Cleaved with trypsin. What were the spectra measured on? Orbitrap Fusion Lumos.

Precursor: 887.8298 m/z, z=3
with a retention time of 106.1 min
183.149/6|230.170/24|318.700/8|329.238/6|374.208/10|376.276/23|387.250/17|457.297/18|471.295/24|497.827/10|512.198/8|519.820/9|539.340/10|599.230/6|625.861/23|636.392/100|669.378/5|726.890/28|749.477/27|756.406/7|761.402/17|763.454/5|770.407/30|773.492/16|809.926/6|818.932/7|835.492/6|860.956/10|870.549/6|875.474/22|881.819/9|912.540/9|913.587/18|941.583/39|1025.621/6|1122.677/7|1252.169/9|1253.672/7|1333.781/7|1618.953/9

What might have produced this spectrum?
(tmt)-K(tmt)GEPAPPDSDSPLYLPYK(tmt)
Estimated confidence: 99%
Runners-up: none found

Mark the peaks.
y3 636.392
b5 941.583
b11^2 770.407
b10^2 726.890
y4 749.477
b5^2 471.295
intact tag 230.170
b8^2 625.861
y1 376.276
b13^2 875.474
a5 913.587
b11-H2O^2 761.402
b3^2 387.250
b3 773.492
y2 539.340
int(PLY) 374.208
y13^2 860.956
parent-H2O^3 881.819
y5 912.540
b6^2 519.820
y3^2 318.700
int(PPDSD) 512.198
y7 1122.677
b12^2 818.932
int(PPDSDS) 599.230
b12-H2O^2 809.926
b4 870.549
y6 1025.621
b9^2 669.378

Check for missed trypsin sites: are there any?
Missed cleavages: 1; C-terminal to K1.

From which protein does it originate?
Ribosome receptor lysine/proline rich domain-containing protein (RRBP1, A0ABI7VW53), residues 711 to 728.